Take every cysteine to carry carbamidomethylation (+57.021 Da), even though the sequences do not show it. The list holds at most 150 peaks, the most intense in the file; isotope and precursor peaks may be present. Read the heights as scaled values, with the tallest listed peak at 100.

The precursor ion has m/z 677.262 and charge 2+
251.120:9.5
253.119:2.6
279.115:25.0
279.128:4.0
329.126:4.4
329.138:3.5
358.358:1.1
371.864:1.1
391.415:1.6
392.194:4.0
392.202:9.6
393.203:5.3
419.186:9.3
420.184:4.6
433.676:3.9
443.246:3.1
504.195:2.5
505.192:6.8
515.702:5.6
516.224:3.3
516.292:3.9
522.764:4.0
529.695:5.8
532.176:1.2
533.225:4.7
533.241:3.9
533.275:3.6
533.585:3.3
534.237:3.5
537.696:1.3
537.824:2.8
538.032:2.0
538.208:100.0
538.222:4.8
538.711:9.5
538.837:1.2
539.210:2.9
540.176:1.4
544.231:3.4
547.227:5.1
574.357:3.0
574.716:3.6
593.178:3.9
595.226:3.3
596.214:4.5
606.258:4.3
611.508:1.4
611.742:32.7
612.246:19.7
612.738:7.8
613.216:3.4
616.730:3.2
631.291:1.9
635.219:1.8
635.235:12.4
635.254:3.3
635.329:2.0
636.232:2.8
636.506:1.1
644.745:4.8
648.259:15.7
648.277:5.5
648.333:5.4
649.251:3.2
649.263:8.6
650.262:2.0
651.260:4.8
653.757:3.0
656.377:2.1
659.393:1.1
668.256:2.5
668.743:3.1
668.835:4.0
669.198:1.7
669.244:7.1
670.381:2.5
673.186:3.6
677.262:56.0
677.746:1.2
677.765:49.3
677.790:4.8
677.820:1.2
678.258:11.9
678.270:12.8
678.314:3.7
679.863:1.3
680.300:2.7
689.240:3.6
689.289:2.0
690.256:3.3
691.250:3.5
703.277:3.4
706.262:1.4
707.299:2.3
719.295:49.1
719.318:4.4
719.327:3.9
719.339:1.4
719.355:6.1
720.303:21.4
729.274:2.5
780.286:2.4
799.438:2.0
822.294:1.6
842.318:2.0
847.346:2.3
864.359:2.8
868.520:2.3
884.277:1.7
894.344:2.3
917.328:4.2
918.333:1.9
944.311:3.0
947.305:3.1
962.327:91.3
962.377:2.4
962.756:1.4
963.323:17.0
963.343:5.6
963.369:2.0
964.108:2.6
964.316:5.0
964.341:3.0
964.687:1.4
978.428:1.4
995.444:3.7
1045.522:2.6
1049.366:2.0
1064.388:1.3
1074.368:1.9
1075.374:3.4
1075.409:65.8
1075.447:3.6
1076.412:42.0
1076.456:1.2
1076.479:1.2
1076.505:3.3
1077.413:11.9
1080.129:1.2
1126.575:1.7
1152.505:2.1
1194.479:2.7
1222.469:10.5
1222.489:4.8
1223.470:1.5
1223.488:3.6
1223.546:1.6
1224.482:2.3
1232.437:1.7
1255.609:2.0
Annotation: 419.186 (y3 +EDR) | 533.225 (y4 +N) | 648.259 (y5 +D) | 719.295 (y6 +A) | 962.327 (y7 +Y[Phospho]) | 1075.409 (y8 +L) | 538.208 (y8²⁺) | 1222.469 (y9 +F) | 611.742 (y9²⁺) | 279.115 (b2 +MF) | 392.202 (b3 +L) | 635.235 (b4 +Y[Phospho]) | 706.262 (b5 +A) | 1064.388 (b8 +DNE) | 944.311 (y7-H2O) | 529.695 (y8-NH3²⁺) | 917.328 (b7-H2O) | 251.120 (a2) | 678.270 (a5) | 668.256 (precursor-H2O²⁺) | 668.743 (precursor-NH3²⁺) | 677.262 (precursor²⁺) | 393.203 (b3 M+1) | 538.711 (y8²⁺ M+1) | 539.210 (y8²⁺ M+2) | 612.246 (y9²⁺ M+1) | 677.765 (precursor²⁺ M+1) | 918.333 (b7-H2O M+1) | 963.323 (y7 M+1) | 1076.412 (y8 M+1) | 1223.470 (y9 M+1) | 1224.482 (y9 M+2)
Sequences that fit:
1) MFLY[Phospho]ADNEDR - 99%
PTMs: phosphorylation on Y4 | Chemical formula: C55H81N14O22PS | Calculated mass: 1352.5108 Da | Share of listed intensity explained: 63% | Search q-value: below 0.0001 | Protein match: Vacuolar protein sorting-associated protein VTA1 homolog (VTA1, Q9NP79) | Location: 97-106 | Taxon: Homo sapiens | Measured neutral mass: 1352.509 Da

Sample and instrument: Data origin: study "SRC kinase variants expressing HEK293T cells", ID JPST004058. Taxonomy: Homo sapiens. Recorded for this sample: strain: HEK293T; material: cell lysate; extract: TiO2 phosphopeptide enrichment. The proteins underwent trypsin digestion.